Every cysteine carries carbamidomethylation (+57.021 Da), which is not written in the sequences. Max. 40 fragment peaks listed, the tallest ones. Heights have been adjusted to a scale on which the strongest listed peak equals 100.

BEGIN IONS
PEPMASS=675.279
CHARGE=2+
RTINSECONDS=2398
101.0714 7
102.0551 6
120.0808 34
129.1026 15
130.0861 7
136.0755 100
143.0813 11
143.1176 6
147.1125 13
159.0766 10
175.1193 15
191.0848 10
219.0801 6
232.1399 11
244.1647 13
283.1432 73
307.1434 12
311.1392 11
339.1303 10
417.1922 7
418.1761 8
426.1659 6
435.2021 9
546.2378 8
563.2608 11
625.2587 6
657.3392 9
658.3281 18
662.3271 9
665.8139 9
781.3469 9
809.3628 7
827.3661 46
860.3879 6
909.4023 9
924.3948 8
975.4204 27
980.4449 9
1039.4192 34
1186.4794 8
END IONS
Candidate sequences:
* YFDDM(+15.99)VQQCK, probability 99%
Molecular formula: C57H84N14O20S2; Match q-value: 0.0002; Protein: T-complex protein 1 subunit epsilon (AXG93_392s1240, A0A176WSJ9); Location: 280-289; Organism: Marchantia polymorpha; Order not shown by the fragments: none
Matched peaks: {"101.0714": "imm Q", "120.0808": "imm F", "129.1026": "y1-H2O", "130.0861": "y1-NH3", "136.0755": "imm Y", "147.1125": "y1", "283.1432": "a2", "307.1434": "y2", "311.1392": "b2", "417.1922": "y3-H2O", "418.1761": "y3-NH3", "426.1659": "b3", "435.2021": "y3", "546.2378": "y4-NH3", "563.2608": "y4", "662.3271": "y5", "809.3628": "y6", "860.3879": "y7-CH4SO", "924.3948": "y7", "975.4204": "y8-CH4SO", "1039.4192": "y8", "1186.4794": "y9"}

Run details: This one is from Marchantia polymorpha. Recorded for this sample: run type: fraction series; material: thallus with rhizoids; pooled conditions: Tak-1, Tak-2, Mpfer-1, Mpmri-1; extract: strong cation exchange fractionation; fraction: SCX fraction 5. Proteolysis was carried out with trypsin. These are HCD spectra acquired on Q Exactive Plus.